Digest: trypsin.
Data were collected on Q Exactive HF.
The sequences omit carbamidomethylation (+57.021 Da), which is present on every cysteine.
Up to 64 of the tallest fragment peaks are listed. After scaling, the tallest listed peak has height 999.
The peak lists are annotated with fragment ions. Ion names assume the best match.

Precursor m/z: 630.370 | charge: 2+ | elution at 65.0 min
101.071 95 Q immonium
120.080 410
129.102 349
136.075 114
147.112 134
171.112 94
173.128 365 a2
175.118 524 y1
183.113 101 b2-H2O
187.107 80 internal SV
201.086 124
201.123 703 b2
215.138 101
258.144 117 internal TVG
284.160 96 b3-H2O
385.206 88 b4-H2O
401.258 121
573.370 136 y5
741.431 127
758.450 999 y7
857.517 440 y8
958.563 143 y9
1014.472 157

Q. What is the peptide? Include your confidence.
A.
- ISTTVGQSVIVR, 99%

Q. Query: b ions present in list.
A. b2.